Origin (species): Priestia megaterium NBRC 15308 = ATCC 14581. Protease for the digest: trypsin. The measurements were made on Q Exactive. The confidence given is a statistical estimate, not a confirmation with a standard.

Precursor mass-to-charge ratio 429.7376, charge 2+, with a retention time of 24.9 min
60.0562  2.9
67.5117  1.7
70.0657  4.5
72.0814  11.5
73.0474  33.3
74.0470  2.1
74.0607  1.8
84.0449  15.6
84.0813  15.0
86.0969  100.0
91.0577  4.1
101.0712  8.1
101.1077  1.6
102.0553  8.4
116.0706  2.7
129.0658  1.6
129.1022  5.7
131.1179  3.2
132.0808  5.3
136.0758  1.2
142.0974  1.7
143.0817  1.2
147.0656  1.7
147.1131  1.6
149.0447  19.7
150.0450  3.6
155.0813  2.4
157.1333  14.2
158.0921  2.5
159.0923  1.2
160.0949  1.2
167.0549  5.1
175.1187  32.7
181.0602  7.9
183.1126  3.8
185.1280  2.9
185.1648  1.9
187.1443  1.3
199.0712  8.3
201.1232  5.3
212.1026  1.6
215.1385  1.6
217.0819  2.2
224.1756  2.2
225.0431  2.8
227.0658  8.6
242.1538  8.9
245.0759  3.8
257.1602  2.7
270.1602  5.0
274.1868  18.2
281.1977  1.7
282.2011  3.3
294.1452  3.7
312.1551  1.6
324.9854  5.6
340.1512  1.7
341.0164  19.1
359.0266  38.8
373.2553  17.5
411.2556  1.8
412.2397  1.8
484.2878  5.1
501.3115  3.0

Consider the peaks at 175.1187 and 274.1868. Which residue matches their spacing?
The interval measures 99.0681 and matches valine (V), residue mass 99.0684.

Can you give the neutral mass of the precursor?
Applying (m/z − 1.00728) × 2 yields 857.461 Da.

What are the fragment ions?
[(175.1187, "y1 +R"), (274.1868, "y2 +V"), (373.2553, "y3 +V"), (501.3115, "y4 +Q"), (245.0759, "b2 +ED"), (158.0921, "y1-NH3"), (257.1602, "y2-NH3"), (484.2878, "y4-NH3"), (227.0658, "b2-H2O"), (340.1512, "b3-H2O"), (102.0553, "a1"), (217.0819, "a2"), (72.0814, "imm(V)"), (84.0449, "imm(E-H2O)"), (86.0969, "imm(L/I)"), (101.0712, "imm(Q)")]

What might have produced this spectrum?
EDLQVVR (almost certain, 98%)

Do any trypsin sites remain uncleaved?
No site was missed.

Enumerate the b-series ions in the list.
b2.

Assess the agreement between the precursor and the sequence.
The calculated m/z comes out at 429.7376, for an error of 0.0 ppm.

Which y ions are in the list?
y1, y2, y3 and y4.